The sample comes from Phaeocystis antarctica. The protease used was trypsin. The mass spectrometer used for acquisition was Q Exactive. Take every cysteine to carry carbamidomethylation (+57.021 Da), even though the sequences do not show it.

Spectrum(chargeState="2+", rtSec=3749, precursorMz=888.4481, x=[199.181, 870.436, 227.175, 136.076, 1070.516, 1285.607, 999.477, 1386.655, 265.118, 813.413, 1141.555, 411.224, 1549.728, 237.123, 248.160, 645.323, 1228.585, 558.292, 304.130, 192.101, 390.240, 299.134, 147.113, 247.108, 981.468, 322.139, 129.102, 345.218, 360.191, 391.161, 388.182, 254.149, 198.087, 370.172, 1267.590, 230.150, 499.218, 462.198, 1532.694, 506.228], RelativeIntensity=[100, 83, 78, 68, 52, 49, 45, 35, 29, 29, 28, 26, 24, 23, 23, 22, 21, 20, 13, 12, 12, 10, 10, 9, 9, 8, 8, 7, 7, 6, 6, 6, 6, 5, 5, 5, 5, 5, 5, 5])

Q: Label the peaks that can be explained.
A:
199.181  a2
870.436  y8
227.175  b2
136.076  imm(Y)
1070.516  y10
1285.607  y13
999.477  y9
1386.655  y14
265.118  int. YT
813.413  y7
1141.555  y11
411.224  y3
1549.728  y15
237.123  int. YT-CO
248.160  y2
645.323  y5
1228.585  y12
558.292  y4
304.130  int. YTG-H2O
390.240  b3
147.113  y1
247.108  int. YT-H2O
981.468  y9-H2O
322.139  int. YTG
129.102  y1-H2O
1267.590  y13-H2O
230.150  y2-H2O
499.218  int. SFYT
1532.694  y15-NH3

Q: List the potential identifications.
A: LIYTGSAAEGPASFYTK (99%)

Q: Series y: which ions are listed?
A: y1, y2, y3, y4, y5, y7, y8, y9, y10, y11, y12, y13, y14 and y15.